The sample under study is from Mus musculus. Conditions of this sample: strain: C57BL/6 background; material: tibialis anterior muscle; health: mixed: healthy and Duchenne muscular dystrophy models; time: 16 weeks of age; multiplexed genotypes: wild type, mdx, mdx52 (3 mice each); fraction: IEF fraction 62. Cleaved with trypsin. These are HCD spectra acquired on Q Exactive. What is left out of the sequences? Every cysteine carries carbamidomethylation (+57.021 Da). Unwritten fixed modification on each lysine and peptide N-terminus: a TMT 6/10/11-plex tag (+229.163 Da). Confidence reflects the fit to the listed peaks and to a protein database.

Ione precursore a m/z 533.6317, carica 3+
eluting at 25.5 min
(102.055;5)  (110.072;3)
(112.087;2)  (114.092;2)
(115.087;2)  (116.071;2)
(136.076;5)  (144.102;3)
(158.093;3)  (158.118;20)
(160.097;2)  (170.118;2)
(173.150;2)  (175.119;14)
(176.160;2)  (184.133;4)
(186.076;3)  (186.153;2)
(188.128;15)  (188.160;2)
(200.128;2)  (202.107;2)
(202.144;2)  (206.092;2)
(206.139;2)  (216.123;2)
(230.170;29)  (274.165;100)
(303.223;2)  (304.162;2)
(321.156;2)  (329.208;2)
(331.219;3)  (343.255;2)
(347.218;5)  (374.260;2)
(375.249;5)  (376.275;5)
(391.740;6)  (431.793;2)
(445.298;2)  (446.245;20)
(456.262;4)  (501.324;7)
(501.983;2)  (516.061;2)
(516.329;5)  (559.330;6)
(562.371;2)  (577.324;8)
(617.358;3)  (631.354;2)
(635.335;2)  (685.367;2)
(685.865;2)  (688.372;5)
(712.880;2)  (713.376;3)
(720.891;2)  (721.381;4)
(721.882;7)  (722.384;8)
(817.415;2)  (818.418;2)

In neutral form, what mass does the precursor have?
The m/z less the proton mass (1.00728), all multiplied by 3, is 1597.873 Da.

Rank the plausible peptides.
TDIEESKYR
P(correct): 0.99

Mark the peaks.
175.119 -> y1 | 391.740 -> y4^2 | 456.262 -> y5^2 | 577.324 -> y7^2 | 331.219 -> b1 | 446.245 -> b2 | 559.330 -> b3 | 688.372 -> b4 | 817.415 -> b5 | 631.354 -> b7^2 | 158.093 -> y1-NH3 | 321.156 -> y2-NH3 | 303.223 -> a1 | 102.055 -> imm(E) | 112.087 -> imm(R-NH3) | 136.076 -> imm(Y) | 230.170 -> intact tag

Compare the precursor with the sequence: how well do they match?
Theoretical m/z 533.6312; mass error +1.0 ppm.